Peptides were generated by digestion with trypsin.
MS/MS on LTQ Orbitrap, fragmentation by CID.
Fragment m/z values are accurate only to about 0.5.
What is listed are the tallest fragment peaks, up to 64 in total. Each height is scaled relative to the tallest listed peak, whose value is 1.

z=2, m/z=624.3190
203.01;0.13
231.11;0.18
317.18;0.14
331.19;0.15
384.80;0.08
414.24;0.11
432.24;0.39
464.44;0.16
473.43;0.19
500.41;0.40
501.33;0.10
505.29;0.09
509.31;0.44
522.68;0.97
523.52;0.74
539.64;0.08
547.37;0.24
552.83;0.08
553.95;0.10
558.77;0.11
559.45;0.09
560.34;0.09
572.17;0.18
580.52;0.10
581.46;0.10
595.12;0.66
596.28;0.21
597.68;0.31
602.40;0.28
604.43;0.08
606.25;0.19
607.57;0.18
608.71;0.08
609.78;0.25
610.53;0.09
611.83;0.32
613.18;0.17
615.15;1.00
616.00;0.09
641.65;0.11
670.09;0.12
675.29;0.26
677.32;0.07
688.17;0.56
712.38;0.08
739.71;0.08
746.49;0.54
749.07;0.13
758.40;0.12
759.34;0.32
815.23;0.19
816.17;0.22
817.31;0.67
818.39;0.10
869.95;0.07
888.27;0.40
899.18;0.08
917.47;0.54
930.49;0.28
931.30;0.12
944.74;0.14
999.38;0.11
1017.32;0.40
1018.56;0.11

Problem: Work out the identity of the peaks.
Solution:
ion	m/z
y3	331.19
y4	432.24
y5	560.34
y7	759.34
y8	888.27
y9	1017.32
y9++	509.31
y10++	558.77
b2	231.11
b7	816.17
b8	917.47
y9-H2O	999.38
b6-H2O	670.09
b8-H2O	899.18
a2	203.01
y6 or b6	688.17
parent-H2O++	615.15

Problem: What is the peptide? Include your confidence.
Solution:
1. MVEEAQKTPSK [99%]

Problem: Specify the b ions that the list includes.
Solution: b2, b7 and b8.

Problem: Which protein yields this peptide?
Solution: Cd2+/Zn2+-exporting ATPase (C8U37_105125, A0A2T5IN32), residues 216 to 226.

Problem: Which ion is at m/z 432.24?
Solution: The ion y4 gives the peak at m/z 432.24; it corresponds to the last 4 residues (TPSK), charge 1+.